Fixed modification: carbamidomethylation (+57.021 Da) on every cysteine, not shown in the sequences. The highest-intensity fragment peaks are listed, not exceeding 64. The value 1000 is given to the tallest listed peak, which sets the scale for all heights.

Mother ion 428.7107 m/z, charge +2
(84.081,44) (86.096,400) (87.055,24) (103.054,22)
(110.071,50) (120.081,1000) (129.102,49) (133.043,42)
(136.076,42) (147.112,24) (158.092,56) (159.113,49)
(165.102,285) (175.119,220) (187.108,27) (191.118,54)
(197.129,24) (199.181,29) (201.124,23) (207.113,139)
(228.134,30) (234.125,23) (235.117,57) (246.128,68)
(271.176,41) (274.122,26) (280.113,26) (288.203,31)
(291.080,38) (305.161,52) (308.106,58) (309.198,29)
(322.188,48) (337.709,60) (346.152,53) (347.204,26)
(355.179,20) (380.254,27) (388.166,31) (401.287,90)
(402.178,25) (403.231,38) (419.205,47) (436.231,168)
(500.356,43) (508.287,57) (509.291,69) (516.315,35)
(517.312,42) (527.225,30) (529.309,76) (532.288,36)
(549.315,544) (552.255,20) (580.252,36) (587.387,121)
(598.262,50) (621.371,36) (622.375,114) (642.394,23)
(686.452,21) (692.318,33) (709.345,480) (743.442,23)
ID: FCFGGLR - fairly confident
Monoisotopic mass: 855.4061 Da | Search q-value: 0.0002 | Protein: Uncharacterized protein (TGME49_222100, S8F831) | Organism: Toxoplasma gondii | Observed mass: 855.407 Da
Fragment ions:
mz,ion
86.096,imm(L/I)
120.081,imm(F)
133.043,imm(C(cam))
158.092,y1-NH3
175.119,y1
228.134,internal GGL
271.176,y2-NH3
280.113,a2
288.203,y2
308.106,b2
355.179,y6++
532.288,y5-NH3
549.315,y5
692.318,y6-NH3
709.345,y6

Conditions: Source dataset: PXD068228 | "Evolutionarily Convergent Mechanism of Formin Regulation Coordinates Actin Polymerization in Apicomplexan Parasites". The sample material stems from Toxoplasma gondii ME49. The sample: strain: ME49; extract: in-gel tryptic digest. The protein sample was treated with trypsin for digestion. Analysis was carried out on Orbitrap Eclipse.